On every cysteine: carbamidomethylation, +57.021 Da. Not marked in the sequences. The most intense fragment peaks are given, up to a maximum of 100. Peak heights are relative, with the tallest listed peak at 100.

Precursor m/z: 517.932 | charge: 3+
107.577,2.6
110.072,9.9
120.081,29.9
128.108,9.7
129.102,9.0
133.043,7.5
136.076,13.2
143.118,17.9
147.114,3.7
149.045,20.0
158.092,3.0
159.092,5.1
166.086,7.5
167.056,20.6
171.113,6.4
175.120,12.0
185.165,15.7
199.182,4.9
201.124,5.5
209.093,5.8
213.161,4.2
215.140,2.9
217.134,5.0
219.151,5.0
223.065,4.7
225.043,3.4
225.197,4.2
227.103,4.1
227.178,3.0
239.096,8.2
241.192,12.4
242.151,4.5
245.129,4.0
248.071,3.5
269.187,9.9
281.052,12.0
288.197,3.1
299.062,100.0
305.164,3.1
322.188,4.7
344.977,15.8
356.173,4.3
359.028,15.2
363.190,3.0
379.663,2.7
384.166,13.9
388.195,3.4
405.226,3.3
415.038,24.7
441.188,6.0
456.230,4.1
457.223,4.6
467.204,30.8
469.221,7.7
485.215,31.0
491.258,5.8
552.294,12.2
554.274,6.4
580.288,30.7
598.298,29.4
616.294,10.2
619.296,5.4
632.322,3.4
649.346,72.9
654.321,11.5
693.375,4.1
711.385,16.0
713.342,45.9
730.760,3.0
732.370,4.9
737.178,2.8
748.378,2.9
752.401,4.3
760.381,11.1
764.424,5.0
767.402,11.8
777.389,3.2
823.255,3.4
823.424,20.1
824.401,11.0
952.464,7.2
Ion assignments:
y_1 175.120
y_2 322.188
y_3 469.221
y_4 616.294
y_5 713.342
b_3 384.166
b_4 485.215
b_5 598.298
b_6 711.385
y_1-NH3 158.092
y_2-NH3 305.164
y_3-CH4SO 405.226
y_4-CH4SO 552.294
y_5-CH4SO 649.346
b_4-H2O 467.204
b_5-H2O 580.288
b_6-H2O 693.375
a_3 356.173
a_4 457.223
imm H 110.072
imm F 120.081
imm Y 136.076
Suggested sequence: (+26.02)-YGHTLIQPFM(+15.99)FR [85%]
Modifications: an acetaldehyde adduct on the N-terminus and oxidation on M10
Matched intensity: 42%
Backbone bonds with an ion: 9 of 11
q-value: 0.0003
Precursor neutral mass: 1550.774 Da
Order not fixed by the main ion series: Y1-H3

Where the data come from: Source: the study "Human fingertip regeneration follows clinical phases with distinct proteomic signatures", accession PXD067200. Taxonomy: Homo sapiens. Experimental condition: material: wound fluid; clinical group: fingertip amputation wound; treatment: silicone finger cap. Protein digestion was performed with trypsin. The mass spectrometer was Q Exactive HF.